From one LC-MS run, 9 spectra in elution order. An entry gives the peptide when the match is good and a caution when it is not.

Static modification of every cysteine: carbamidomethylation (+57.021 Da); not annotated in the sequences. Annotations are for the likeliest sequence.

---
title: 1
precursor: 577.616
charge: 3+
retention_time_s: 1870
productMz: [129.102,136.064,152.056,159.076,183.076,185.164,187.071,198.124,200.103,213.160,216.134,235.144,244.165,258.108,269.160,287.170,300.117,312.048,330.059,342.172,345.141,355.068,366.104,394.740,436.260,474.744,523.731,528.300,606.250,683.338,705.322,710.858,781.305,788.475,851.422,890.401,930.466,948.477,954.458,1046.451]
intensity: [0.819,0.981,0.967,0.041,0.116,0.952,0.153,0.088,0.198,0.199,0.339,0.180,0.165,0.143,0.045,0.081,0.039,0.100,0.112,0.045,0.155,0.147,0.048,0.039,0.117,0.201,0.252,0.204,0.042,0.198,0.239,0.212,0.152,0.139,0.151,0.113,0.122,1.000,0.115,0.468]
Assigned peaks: 244.165 is y_2+, 781.305 is y_7+, 1046.451 is y_10+, 523.731 is y_10++, 213.160 is b_2+, 129.102 is y_1-H2O+, 683.338 is y_7-H3PO4+, 342.172 is y_7-H3PO4++, 851.422 is y_9-H3PO4+, 948.477 is y_10-H3PO4+, 474.744 is y_10-H3PO4++, 710.858 is y_15-H3PO4++, 185.164 is a_2+, 159.076 is int. AS, 187.071 is int. GE, 198.124 is int. SK-H2O, 216.134 is int. SK, 258.108 is int. GEA, 269.160 is int. ASK-H2O, 287.170 is int. ASK, 345.141 is int. GEAS
Potential peptides:
#1 LVGEASKPPAPSEGS(ph)PK: likely, 75%
#2 LVGEASKPPAPS(ph)EGSPK: long shot, 15%

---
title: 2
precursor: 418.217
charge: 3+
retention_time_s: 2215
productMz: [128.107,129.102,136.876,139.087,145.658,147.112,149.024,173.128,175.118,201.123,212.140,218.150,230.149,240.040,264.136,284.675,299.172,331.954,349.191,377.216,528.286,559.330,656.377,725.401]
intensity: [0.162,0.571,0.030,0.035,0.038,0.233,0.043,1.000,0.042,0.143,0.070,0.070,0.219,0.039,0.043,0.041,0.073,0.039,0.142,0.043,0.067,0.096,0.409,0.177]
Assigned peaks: 147.112 is y_1+, 218.150 is y_2+, 349.191 is y_3+, 559.330 is y_5+, 656.377 is y_6+, 201.123 is b_2+, 129.102 is y_1-H2O+, 725.401 is y_7-H3PO4+, 173.128 is a_2+, 212.140 is int. TK-H2O, 230.149 is int. TK
Potential peptides:
#1 SITKS(ph)PPLMAK: very likely, 90%
Modifications: phosphorylation on S5

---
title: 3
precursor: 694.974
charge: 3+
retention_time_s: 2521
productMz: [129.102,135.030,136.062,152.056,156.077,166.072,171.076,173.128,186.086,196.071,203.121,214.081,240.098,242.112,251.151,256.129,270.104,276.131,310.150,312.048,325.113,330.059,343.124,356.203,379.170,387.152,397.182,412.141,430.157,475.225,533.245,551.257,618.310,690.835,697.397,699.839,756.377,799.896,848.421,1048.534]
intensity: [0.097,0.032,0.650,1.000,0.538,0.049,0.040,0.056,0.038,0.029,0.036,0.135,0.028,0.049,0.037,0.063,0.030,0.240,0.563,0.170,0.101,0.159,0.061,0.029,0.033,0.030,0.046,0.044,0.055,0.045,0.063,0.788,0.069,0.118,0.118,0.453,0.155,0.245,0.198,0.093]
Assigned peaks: 156.077 is y_1+, 310.150 is y_3+, 397.182 is y_4+, 551.257 is y_6+, 276.131 is y_6++, 618.310 is y_13++, 699.839 is y_14++, 756.377 is y_15++, 799.896 is y_16++, 379.170 is y_4-H2O+, 533.245 is y_6-H2O+, 690.835 is y_14-H2O++, 171.076 is b_2-H3PO4+, 387.152 is b_4-H3PO4+, 242.112 is int. PGS
Potential peptides:
#1 TS(ph)SESIYSRPGSSIPGSPGH: toss-up, 55%
#2 T(ph)SSESIYSRPGSSIPGSPGH: long shot, 15%
#3 TSS(ph)ESIYSRPGSSIPGSPGH: long shot, 15%

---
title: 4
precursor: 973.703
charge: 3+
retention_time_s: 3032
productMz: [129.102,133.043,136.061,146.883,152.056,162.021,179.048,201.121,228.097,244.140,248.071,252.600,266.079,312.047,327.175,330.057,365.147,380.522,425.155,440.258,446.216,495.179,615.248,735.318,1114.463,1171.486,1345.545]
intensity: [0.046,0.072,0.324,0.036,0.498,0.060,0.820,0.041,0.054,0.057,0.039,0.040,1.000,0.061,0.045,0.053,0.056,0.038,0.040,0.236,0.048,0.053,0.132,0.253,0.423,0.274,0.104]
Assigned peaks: 179.048 is y_1+, 266.079 is y_2+, 365.147 is y_3+, 1114.463 is y_10+, 1171.486 is y_11+, 1345.545 is y_13+, 244.140 is b_2+, 425.155 is b_3+, 248.071 is y_2-H2O+, 327.175 is b_3-H3PO4+, 440.258 is b_4-H3PO4+, 735.318 is b_6-H3PO4+, 495.179 is b_8-H3PO4++, 201.121 is int. LS, 133.043 is immonium C(cam)
Potential peptides:
#1 SRT(ph)LS(ph)QSS(ph)ESGTLSSGPPGHTMEVSC: long shot, 25%
#2 SRT(ph)LS(ph)QS(ph)SESGTLSSGPPGHTMEVSC: long shot, 20%
#3 SRT(ph)LS(ph)QSSES(ph)GTLSSGPPGHTMEVSC: long shot, 15%
#4 S(ph)RTLS(ph)QS(ph)SESGTLSSGPPGHTMEVSC: long shot, 10%

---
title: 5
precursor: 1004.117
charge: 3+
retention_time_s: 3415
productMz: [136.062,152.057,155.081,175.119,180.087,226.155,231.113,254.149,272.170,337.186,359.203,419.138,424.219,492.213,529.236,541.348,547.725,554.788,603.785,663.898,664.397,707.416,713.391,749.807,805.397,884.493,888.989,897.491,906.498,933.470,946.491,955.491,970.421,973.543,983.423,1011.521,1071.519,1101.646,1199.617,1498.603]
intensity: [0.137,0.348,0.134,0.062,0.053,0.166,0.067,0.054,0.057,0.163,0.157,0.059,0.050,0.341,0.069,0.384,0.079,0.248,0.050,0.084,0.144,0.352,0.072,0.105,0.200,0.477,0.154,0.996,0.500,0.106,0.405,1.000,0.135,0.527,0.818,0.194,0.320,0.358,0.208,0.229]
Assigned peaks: 529.236 is y_5+, 983.423 is y_9+, 492.213 is y_9++, 1498.603 is y_14+, 749.807 is y_14++, 970.421 is y_19++, 1071.519 is b_9+, 805.397 is b_15++, 547.725 is y_10-H2O++, 973.543 is b_9-H3PO4+, 254.149 is int. PGV, 419.138 is int. SSDE
Potential peptides:
#1 T(ph)PPRDLPTIPGVTSPSSDEPPMEASQSH: toss-up, 55%

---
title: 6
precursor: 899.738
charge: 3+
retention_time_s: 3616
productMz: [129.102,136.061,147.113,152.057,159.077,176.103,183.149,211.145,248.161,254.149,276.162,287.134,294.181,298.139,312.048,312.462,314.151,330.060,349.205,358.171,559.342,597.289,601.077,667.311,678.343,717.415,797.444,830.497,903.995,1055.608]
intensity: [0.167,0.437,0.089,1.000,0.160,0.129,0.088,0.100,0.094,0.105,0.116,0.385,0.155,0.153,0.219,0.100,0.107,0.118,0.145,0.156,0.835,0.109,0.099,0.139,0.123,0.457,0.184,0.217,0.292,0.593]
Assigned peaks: 147.113 is y_1+, 248.161 is y_2+, 349.205 is y_3+, 559.342 is y_5+, 717.415 is y_7+, 830.497 is y_8+, 1055.608 is y_10+, 159.077 is b_2+, 287.134 is b_3+, 358.171 is b_4+, 129.102 is y_1-H2O+, 797.444 is y_15-H3PO4++, 597.289 is b_7-H2O+, 183.149 is int. PI-CO, 211.145 is int. PI
Potential peptides:
#1 TGQAGSLS(ph)GS(ph)PKPFS(ph)PQLSAPITTK: long shot, 35%
#2 TGQAGS(ph)LSGS(ph)PKPFS(ph)PQLSAPITTK: long shot, 35%
#3 TGQAGS(ph)LS(ph)GSPKPFS(ph)PQLSAPITTK: long shot, 15%

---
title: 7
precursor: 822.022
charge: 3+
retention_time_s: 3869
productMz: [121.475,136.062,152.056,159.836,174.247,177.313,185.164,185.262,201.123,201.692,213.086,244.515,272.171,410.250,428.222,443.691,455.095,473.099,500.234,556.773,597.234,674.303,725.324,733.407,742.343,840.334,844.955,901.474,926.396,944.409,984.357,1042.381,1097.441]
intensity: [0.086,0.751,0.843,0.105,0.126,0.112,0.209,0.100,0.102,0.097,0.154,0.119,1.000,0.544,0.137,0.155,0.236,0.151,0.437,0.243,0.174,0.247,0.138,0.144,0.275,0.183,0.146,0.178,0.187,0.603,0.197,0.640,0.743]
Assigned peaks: 272.171 is y_2+, 597.234 is y_5+, 1042.381 is y_9+, 984.357 is b_8+, 1097.441 is b_9+, 428.222 is y_4-H3PO4+, 742.343 is y_7-H3PO4+, 944.409 is y_9-H3PO4+, 410.250 is b_4-H3PO4+, 674.303 is b_6-H3PO4+, 443.691 is b_8-H3PO4++, 500.234 is b_9-H3PO4++, 556.773 is b_10-H3PO4++, 201.123 is int. LS, 213.086 is int. PD
Potential peptides:
#1 GRLT(ph)PS(ph)PDIIVLSDNEASS(ph)PR: very likely, 95%
#2 GRLT(ph)PS(ph)PDIIVLSDNEAS(ph)SPR: long shot, 5%
Modifications: phosphorylation on T4, phosphorylation on S6 and phosphorylation on S19

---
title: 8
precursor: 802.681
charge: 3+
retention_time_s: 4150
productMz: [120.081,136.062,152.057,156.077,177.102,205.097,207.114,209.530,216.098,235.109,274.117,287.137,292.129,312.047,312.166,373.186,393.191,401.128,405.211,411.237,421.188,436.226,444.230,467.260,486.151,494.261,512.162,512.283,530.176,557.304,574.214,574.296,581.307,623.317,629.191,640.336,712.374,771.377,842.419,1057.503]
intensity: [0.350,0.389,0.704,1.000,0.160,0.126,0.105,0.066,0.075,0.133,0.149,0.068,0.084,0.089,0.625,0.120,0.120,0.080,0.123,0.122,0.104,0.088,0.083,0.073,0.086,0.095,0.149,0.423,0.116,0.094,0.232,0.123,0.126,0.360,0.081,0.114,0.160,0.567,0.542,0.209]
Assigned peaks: 156.077 is y_1+, 312.166 is y_3+, 411.237 is y_4+, 512.283 is y_5+, 640.336 is y_6+, 771.377 is y_7+, 842.419 is y_8+, 1057.503 is y_10+, 205.097 is b_2+, 292.129 is b_3+, 623.317 is y_6-NH3+, 274.117 is b_3-H2O+, 421.188 is b_4-H2O+, 177.102 is a_2+, 207.114 is int. FS-CO, 216.098 is int. SQ, 235.109 is int. FS, 287.137 is int. SQA, 405.211 is int. SFVA, 120.081 is immonium F
Potential peptides:
#1 GFSFVAITS(ph)DDESQAMQTVGVH: toss-up, 45%
#2 GFSFVAIT(ph)SDDESQAMQTVGVH: long shot, 30%
#3 GFS(ph)FVAITSDDESQAMQTVGVH: long shot, 10%

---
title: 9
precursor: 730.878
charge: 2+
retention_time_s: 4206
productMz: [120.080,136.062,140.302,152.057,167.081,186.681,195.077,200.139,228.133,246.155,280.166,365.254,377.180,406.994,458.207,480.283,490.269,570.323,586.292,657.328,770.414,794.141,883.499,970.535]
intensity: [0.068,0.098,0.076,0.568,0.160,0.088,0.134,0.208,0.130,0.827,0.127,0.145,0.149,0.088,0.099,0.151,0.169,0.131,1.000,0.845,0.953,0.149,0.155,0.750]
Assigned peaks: 246.155 is y_2+, 586.292 is y_6+, 657.328 is y_7+, 770.414 is y_8+, 883.499 is y_9+, 970.535 is y_10+, 280.166 is b_3-H3PO4+, 480.283 is b_5-H3PO4+
Potential peptides:
#1 LS(ph)PLSLLAGPADAR: near certain, 99%
Modifications: phosphorylation on S2

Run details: The origin of the sample is Homo sapiens. Recorded for this sample: material: cancer cell line. Proteins were cut into peptides with trypsin. MS/MS acquired on Q Exactive Plus.